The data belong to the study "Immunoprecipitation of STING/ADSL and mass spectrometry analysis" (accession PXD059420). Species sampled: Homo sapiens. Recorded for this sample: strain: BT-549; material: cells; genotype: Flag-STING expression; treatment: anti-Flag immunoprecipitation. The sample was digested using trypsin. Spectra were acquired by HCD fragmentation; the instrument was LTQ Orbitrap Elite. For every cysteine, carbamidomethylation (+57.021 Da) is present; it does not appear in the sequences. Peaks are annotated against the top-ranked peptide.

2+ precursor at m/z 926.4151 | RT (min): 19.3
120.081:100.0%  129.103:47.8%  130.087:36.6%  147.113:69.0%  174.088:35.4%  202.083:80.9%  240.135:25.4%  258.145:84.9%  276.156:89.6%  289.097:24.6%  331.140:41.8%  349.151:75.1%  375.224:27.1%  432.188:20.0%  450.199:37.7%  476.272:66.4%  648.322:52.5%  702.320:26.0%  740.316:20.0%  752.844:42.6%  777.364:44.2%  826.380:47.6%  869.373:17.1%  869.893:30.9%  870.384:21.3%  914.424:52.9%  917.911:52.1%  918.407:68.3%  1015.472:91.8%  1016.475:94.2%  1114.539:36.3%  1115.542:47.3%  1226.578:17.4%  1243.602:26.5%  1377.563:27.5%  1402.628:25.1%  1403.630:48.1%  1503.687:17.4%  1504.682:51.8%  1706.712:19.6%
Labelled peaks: y1 at 147.113, y2 at 276.156, y3 at 375.224, y4 at 476.272, y6 at 648.322, y7 at 777.364, y8 at 914.424, y9 at 1015.472, y10 at 1114.539, y12 at 1402.628, y13 at 1503.687, b2 at 202.083, b3 at 349.151, b4 at 450.199, y1-H2O at 129.103, y1-NH3 at 130.087, y2-H2O at 258.145, b3-H2O at 331.140, b4-H2O at 432.188, a2 at 174.088, int. CQ at 289.097, immonium F at 120.081, y9 13C at 1016.475, y10 13C at 1115.542
Best candidate: NSFTCQVTHEGN[Deamidated]TVEK (prob. 0.98)
Mods: deamidation on N12
Precursor mass error: +2.8 ppm
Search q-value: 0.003
Observed mass: 1850.816 Da